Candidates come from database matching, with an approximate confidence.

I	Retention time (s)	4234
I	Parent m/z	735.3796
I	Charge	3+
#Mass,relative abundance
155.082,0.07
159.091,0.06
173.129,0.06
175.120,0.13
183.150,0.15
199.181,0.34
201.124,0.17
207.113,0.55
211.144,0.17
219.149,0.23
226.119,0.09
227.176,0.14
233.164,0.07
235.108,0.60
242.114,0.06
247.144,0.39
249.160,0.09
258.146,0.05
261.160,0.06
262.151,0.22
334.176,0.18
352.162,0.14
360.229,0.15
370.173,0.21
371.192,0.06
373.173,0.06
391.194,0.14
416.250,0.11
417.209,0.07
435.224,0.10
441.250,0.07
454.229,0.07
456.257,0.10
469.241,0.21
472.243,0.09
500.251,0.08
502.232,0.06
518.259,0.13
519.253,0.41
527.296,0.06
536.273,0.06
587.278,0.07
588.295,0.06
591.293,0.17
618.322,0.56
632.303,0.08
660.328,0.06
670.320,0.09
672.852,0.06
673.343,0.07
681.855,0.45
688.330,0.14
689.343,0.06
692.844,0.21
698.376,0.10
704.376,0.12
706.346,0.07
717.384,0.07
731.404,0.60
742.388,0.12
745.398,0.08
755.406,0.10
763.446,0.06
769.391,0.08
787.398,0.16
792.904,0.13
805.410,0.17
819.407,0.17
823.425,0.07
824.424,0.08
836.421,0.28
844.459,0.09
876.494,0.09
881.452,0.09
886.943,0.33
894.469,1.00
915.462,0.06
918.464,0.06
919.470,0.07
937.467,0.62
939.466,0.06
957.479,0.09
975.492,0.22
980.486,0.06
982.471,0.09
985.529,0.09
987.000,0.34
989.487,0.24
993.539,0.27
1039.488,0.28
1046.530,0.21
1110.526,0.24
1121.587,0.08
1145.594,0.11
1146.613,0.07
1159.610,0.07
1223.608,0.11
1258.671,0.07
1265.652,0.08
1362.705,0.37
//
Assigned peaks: y6 at 745.398, y13^2 at 742.388, y15^2 at 881.452, y17^2 at 989.487, b2 at 227.176, y2-NH3 at 258.146, y17-CH4SO^2 at 957.479, y17-H2O^2 at 980.486, a2 at 199.181
Potential peptides:
- LLTDDYGKHLM[+15.9949]GVEDLLQK (prob. 60%)
Neutral mass: 2203.117 Da

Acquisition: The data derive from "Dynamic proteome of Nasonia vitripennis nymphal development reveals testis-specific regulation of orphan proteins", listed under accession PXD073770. The biological material was derived from Nasonia vitripennis. The enzyme used for digestion was trypsin. Instrument for these spectra: Q Exactive HF.